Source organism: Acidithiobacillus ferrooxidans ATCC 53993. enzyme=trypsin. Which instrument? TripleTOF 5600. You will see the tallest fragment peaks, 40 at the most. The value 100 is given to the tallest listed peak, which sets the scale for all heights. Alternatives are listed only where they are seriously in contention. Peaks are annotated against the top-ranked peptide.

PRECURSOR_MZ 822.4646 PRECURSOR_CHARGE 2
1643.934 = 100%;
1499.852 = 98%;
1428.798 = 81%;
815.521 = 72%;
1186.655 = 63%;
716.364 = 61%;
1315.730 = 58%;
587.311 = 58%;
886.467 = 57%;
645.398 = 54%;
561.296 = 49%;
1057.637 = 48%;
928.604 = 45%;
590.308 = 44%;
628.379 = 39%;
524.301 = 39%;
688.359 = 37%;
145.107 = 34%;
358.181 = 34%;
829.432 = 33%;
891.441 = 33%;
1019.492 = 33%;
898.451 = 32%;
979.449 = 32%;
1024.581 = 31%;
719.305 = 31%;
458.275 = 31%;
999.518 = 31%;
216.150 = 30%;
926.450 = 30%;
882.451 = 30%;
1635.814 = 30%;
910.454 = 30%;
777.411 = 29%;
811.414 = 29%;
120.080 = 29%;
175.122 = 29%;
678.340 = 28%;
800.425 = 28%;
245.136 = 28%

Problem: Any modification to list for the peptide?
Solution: Yes: an iTRAQ 4-plex tag on the N-terminus.

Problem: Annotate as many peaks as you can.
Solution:
ion	m/z
y1	175.12
y5	645.40
y7	815.52
y8	928.60
y9	1057.64
y11	1315.73
y12	1428.80
b1	216.15
b3	458.28
b4	587.31
b5	716.36
b6	829.43
b7	886.47
y5-NH3	628.38
Imm-F	120.08

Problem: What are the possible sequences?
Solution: (+144.10)-ALEEEIGLPLFLR, firm

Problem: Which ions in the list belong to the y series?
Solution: y1, y5, y7, y8, y9, y11 and y12.